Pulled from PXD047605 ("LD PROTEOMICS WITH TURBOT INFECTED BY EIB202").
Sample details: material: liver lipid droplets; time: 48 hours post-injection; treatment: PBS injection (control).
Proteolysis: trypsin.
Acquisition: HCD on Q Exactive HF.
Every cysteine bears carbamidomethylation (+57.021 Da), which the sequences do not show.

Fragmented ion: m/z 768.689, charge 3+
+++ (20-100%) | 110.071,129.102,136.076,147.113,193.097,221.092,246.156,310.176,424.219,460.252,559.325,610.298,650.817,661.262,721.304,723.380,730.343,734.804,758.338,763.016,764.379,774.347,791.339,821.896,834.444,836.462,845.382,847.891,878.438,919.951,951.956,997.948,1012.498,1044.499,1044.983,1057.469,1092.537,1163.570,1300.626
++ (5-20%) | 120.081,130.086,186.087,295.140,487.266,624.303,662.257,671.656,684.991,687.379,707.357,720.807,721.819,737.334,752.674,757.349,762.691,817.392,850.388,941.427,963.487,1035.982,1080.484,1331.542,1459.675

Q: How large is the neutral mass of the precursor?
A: By the relation M = (m/z − 1.00728) × 3, M is 2303.045 Da.

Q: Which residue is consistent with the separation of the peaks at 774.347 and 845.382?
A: Measured gap 71.035 versus residue mass 71.037: a match to alanine (A).

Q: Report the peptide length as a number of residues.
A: 18 residues in total.

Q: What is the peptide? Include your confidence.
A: REEMDIAPDCNHLLWNYK - firm

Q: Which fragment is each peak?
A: 110.071 is imm H | 129.102 is y1-H2O | 130.086 is y1-NH3 | 136.076 is imm Y | 147.113 is y1 | 310.176 is y2 | 424.219 is y3 | 487.266 is y7(2+) | 610.298 is y4 | 624.303 is y9(2+) | 661.262 is b5 | 723.380 is y5 | 730.343 is y11(2+) | 734.804 is b12(2+) | 757.349 is y12-NH3(2+) | 762.691 is p-H2O(3+) | 763.016 is p-NH3(3+) | 774.347 is b6 | 791.339 is b13(2+) | 817.392 is a7 | 836.462 is y6 | 845.382 is b7 | 847.891 is b14(2+) | 997.948 is b16(2+) | 1057.469 is b9 | 1331.542 is b11 | 1459.675 is y11

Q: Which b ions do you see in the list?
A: b5, b6, b7, b9, b11, b12, b13, b14 and b16.